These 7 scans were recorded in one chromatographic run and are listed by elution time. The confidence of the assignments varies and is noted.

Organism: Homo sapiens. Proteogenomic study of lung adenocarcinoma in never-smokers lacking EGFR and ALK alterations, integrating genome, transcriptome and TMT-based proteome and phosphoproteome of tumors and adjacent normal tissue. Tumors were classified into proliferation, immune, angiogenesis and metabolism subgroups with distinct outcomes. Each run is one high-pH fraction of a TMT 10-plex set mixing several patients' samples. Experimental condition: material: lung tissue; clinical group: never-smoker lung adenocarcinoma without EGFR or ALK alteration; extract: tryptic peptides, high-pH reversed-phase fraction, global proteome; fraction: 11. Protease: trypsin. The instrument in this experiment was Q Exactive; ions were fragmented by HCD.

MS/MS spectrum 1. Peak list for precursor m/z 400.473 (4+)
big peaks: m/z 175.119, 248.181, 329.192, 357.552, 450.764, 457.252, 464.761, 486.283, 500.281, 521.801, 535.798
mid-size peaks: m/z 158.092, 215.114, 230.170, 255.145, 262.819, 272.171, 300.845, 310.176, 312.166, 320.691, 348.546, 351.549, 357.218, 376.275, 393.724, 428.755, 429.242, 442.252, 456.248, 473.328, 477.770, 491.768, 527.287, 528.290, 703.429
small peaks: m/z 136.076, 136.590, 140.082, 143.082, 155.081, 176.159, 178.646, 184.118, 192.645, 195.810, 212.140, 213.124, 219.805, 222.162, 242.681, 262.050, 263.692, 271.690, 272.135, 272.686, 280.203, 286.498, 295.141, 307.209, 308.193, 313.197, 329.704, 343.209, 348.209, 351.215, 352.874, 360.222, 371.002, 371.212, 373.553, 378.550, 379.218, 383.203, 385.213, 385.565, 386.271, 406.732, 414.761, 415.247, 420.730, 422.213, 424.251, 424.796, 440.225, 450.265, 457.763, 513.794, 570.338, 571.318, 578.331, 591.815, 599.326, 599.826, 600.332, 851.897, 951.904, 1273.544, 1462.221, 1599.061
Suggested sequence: [TMT6plex]-RRDEAAAAAGAGPR picked at isotope +1
How sure: 99%
Mods: a TMT 6/10/11-plex tag on the N-terminus | Protein match: Intracellular hyaluronan-binding protein 4 (HABP4, Q5JVS0)
Peak labels: 175.119 = y1, 272.171 = y2, 136.590 = y2 2+, 329.192 = y3, 457.252 = y5, 528.290 = y6, 599.326 = y7, 386.271 = b1, 271.690 = b2 2+, 219.805 = b3 3+, 393.724 = b4 2+, 262.819 = b4 3+, 429.242 = b5 2+, 286.498 = b5 3+, 464.761 = b6 2+, 310.176 = b6 3+, 500.281 = b7 2+, 535.798 = b8 2+, 571.318 = b9 2+, 599.826 = b10 2+, 158.092 = y1-NH3, 255.145 = y2-NH3, 312.166 = y3-NH3, 383.203 = y4-NH3, 440.225 = y5-NH3, 320.691 = b3-NH3 2+, 385.213 = b4-NH3 2+, 420.730 = b5-NH3 2+, 456.248 = b6-NH3 2+, 491.768 = b7-NH3 2+, 527.287 = b8-NH3 2+, 143.082 = int(AA), 155.081 = int(GP), 272.135 = int(RD), 230.170 = cleaved tag, 600.332 = b10 2+ 13C

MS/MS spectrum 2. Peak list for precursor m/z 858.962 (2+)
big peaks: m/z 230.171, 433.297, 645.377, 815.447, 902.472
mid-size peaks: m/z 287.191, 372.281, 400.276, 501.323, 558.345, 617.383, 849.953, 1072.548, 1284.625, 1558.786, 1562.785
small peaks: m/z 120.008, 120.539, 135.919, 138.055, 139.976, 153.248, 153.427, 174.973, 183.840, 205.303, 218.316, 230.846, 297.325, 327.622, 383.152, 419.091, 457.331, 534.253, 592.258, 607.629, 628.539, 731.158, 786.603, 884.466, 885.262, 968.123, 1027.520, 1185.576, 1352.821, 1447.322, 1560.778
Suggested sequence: no reliable match

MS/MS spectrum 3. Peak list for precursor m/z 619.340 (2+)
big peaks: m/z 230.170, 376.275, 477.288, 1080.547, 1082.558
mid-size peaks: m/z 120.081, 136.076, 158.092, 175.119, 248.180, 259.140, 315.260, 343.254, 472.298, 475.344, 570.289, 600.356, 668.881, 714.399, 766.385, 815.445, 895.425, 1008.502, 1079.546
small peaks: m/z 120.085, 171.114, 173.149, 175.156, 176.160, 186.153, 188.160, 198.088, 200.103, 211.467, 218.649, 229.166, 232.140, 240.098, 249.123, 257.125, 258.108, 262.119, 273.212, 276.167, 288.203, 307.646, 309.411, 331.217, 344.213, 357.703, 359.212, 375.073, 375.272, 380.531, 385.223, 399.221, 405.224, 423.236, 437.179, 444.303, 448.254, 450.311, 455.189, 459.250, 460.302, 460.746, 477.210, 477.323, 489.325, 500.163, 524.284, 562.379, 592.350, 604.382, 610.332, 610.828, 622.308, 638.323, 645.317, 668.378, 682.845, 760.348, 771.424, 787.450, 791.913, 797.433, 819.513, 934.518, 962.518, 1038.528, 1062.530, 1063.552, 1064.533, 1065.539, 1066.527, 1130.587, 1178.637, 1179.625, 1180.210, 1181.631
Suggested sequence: [TMT6plex]-IQ[Deamidated]QNTFTR
How sure: 99%
Mods: a TMT 6/10/11-plex tag on the N-terminus and deamidation on Q2
Peak labels: 175.119 = y1, 276.167 = y2, 423.236 = y3, 524.284 = y4, 638.323 = y5, 766.385 = y6, 895.425 = y7, 343.254 = b1, 472.298 = b2, 600.356 = b3, 714.399 = b4, 815.445 = b5, 962.518 = b6, 158.092 = y1-NH3, 259.140 = y2-NH3, 405.224 = y3-H2O, 797.433 = b5-H2O, 315.260 = a1, 444.303 = a2, 787.450 = a5, 934.518 = a6, 610.332 = precursor-H2O 2+, 610.828 = precursor-NH3 2+, 120.081 = imm F, 230.170 = cleaved tag

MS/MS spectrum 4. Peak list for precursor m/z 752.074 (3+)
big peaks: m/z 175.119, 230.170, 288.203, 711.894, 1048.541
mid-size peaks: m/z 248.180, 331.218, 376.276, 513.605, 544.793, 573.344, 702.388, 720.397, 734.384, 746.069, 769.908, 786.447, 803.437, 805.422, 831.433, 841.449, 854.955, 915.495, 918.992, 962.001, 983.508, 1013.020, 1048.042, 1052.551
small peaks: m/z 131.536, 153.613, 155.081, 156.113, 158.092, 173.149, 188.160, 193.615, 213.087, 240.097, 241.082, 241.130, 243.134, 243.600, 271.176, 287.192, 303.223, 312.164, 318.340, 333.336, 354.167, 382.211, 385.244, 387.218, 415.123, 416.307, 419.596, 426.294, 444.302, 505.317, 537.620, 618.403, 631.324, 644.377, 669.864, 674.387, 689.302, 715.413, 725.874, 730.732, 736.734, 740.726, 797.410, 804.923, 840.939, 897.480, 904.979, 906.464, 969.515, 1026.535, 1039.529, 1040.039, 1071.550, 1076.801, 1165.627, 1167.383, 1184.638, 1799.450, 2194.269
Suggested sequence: [TMT6plex]-TLEEETRIHEAAVQELR picked at isotope +1
How sure: 99%
Mods: a TMT 6/10/11-plex tag on the N-terminus | Protein match: Myosin-14 (MYH14, Q7Z406)
Peak labels: 175.119 = y1, 288.203 = y2, 644.377 = y5, 715.413 = y6, 786.447 = y7, 915.495 = y8, 1052.551 = y9, 1165.627 = y10, 711.894 = y12 2+, 840.939 = y14 2+, 962.001 = y16 2+, 331.218 = b1, 444.302 = b2, 573.344 = b3, 702.388 = b4, 831.433 = b5, 544.793 = b7 2+, 669.864 = b9 2+, 734.384 = b10 2+, 769.908 = b11 2+, 805.422 = b12 2+, 854.955 = b13 2+, 918.992 = b14 2+, 983.508 = b15 2+, 158.092 = y1-NH3, 271.176 = y2-NH3, 897.480 = y8-H2O, 426.294 = b2-H2O, 1071.550 = b7-NH3, 1184.638 = b8-NH3, 725.874 = b10-NH3 2+, 303.223 = a1, 416.307 = a2, 803.437 = a5, 746.069 = precursor-NH3 3+, 243.134 = int(LE), 230.170 = cleaved tag

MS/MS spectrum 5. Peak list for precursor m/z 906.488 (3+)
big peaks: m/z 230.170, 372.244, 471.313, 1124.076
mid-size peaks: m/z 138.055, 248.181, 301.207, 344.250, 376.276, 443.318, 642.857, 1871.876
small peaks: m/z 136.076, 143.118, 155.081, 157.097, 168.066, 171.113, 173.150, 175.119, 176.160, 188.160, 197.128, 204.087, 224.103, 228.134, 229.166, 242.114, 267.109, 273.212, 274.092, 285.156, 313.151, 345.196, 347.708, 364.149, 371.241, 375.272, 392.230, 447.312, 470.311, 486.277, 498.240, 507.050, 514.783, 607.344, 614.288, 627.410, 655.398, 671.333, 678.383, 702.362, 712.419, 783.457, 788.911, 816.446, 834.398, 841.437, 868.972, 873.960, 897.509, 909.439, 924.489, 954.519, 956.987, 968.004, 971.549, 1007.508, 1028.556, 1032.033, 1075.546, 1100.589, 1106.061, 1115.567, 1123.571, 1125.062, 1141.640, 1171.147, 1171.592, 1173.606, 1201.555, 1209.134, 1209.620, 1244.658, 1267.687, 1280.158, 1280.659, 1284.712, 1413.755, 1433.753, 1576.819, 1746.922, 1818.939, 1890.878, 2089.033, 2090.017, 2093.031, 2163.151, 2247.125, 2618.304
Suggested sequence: [TMT6plex]-AAVPSGASTGIYEALELRD[Dehydrated]NDK[TMT6plex]
How sure: 45%
Runners-up: [TMT6plex]-AAVPSGASTGIYEALELRDND[Dehydrated]K[TMT6plex] [45%]
Localization is not certain.
Protein match: Alpha-enolase (ENO1, P06733)
Peak labels for the first candidate: 376.276 = y1, 702.362 = y4, 486.277 = y6 2+, 1100.589 = y7, 607.344 = y8 2+, 1284.712 = y9, 642.857 = y9 2+, 1413.755 = y10, 1576.819 = y11, 788.911 = y11 2+, 873.960 = y13 2+, 924.489 = y14 2+, 968.004 = y15 2+, 1032.033 = y17 2+, 1075.546 = y18 2+, 2247.125 = y19, 1124.076 = y19 2+, 1173.606 = y20 2+, 1209.134 = y21 2+, 301.207 = b1, 372.244 = b2, 471.313 = b3, 655.398 = b5, 712.419 = b6, 783.457 = b7, 1028.556 = b10, 1141.640 = b11, 1433.753 = b13, 1746.922 = b16, 1171.592 = b21 2+, 841.437 = y5-NH3, 954.519 = y6-NH3, 1267.687 = y9-NH3, 1115.567 = y19-NH3 2+, 273.212 = a1, 344.250 = a2, 443.318 = a3, 143.118 = int(AV-CO), 171.113 = int(AV), 197.128 = int(VP), 224.103 = int(PSG-H2O), 242.114 = int(PSG), 313.151 = int(PSGA), 364.149 = int(YEA), 136.076 = imm Y, 230.170 = cleaved tag

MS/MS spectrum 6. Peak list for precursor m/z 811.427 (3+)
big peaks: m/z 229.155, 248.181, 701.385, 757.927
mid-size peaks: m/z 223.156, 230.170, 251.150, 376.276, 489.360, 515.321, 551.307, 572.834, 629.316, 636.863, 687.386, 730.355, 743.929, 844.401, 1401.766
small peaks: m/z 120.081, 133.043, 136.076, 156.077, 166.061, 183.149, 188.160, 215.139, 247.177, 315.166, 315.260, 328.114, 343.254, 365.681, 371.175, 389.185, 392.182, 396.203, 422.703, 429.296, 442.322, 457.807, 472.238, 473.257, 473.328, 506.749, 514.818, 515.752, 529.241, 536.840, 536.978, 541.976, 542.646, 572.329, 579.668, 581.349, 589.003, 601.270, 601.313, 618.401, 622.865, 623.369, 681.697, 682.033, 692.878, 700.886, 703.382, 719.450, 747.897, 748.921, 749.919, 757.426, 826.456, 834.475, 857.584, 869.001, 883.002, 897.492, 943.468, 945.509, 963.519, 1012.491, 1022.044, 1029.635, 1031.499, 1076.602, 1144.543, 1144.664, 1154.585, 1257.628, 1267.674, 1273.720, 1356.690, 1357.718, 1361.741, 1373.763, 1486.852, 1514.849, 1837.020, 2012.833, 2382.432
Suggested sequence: [TMT6plex]-ENQENVSNLVIEDTELK[TMT6plex]
How sure: 90%
Mods: a TMT 6/10/11-plex tag on the N-terminus and a TMT 6/10/11-plex tag on K17 | Protein match: Adenylyl cyclase-associated protein 1 (CAP1, Q01518) | Peptide ends: one end was not made by the enzyme
Peak labels: 376.276 = y1, 489.360 = y2, 618.401 = y3, 719.450 = y4, 834.475 = y5, 963.519 = y6, 1076.602 = y7, 473.257 = b2, 601.313 = b3, 730.355 = b4, 844.401 = b5, 943.468 = b6, 1144.543 = b8, 1257.628 = b9, 1356.690 = b10, 945.509 = y6-H2O, 1012.491 = b7-H2O, 230.170 = cleaved tag

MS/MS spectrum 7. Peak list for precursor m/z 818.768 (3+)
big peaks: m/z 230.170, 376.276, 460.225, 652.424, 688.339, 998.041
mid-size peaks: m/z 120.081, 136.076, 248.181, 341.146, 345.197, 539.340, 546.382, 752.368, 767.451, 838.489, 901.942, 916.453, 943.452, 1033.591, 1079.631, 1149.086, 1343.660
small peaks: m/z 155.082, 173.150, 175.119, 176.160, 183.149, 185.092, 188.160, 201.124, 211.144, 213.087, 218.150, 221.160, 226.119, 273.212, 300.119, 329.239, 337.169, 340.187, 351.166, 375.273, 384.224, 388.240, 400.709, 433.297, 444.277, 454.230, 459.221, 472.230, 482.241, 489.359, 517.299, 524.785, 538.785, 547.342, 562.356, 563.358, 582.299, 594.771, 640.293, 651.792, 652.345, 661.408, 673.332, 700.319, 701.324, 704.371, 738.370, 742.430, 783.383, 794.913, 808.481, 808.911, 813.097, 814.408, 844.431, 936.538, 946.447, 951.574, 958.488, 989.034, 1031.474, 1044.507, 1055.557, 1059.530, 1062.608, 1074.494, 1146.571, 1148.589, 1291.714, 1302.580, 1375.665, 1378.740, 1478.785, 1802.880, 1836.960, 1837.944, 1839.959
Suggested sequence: [TMT6plex]-DDPSRYISPDQLADLYK[TMT6plex]
How sure: 99%
Mods: a TMT 6/10/11-plex tag on the N-terminus and a TMT 6/10/11-plex tag on K17 | Protein match: Alpha-enolase (ENO1, P06733) | Peptide ends: one end was not made by the enzyme
Peak labels: 376.276 = y1, 539.340 = y2, 652.424 = y3, 767.451 = y4, 838.489 = y5, 951.574 = y6, 1079.631 = y7, 1291.714 = y9, 1378.740 = y10, 998.041 = y15 2+, 1055.557 = y16 2+, 345.197 = b1, 460.225 = b2, 400.709 = b5 2+, 482.241 = b6 2+, 538.785 = b7 2+, 582.299 = b8 2+, 1375.665 = b10, 688.339 = b10 2+, 752.368 = b11 2+, 808.911 = b12 2+, 844.431 = b13 2+, 1802.880 = b14, 901.942 = b14 2+, 958.488 = b15 2+, 1062.608 = y7-NH3, 989.034 = y15-H2O 2+, 783.383 = b5-NH3, 946.447 = b6-NH3, 1059.530 = b7-NH3, 1146.571 = b8-NH3, 813.097 = precursor-NH3 3+, 185.092 = int(PS), 201.124 = int(IS), 213.087 = int(DP), 300.119 = int(DPS), 341.146 = int(PDQ), 454.230 = int(PDQL), 640.293 = int(PDQLAD), 704.371 = int(PSRYIS), 136.076 = imm Y, 230.170 = cleaved tag